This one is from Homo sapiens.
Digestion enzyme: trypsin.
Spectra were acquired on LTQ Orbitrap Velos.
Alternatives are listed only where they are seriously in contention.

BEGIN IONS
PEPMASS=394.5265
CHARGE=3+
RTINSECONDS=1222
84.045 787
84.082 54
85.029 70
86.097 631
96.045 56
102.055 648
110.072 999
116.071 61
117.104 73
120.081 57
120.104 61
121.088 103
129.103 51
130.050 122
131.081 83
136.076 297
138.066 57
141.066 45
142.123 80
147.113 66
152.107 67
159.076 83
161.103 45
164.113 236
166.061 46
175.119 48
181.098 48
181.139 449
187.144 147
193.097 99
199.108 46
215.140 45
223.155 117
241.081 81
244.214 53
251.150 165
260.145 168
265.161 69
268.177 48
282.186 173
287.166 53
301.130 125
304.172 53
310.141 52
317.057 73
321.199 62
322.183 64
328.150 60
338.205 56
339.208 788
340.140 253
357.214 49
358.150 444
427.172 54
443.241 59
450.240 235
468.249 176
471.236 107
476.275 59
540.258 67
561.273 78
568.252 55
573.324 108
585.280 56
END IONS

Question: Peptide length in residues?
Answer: It has 10 residues.

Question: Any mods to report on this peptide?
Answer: Yes, the peptide carries a heavy SILAC label on R10.

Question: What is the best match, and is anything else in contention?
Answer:
#1 GYHLNEEGTR(+6.02) (confidence 0.99)

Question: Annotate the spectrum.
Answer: 84.05: immonium E-H2O, 86.10: immonium L/I, 102.06: immonium E, 110.07: immonium H, 131.08: internal-GT-CO, 136.08: immonium Y, 141.07: internal-GT-H2O, 159.08: internal-GT, 161.10: y3-H2O 2+, 164.11: y1-NH3, 181.14: y1, 193.10: a2, 223.16: internal-HL-CO, 251.15: internal-HL, 265.16: y2-NH3, 282.19: y2, 301.13: internal-YH, 321.20: y3-H2O, 322.18: y3-NH3, 339.21: y3, 340.14: b3-H2O, 358.15: b3, 443.24: a4, 450.24: y4-H2O, 468.25: y4, 471.24: b4, 568.25: b5-NH3, 585.28: b5

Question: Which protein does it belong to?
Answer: Fibulin-1 (FBLN1, P23142), residues 344 to 353.

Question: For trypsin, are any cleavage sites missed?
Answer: Missed sites: 0.

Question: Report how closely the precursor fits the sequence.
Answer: The m/z should be 394.5262 in theory, so the error is +0.7 ppm.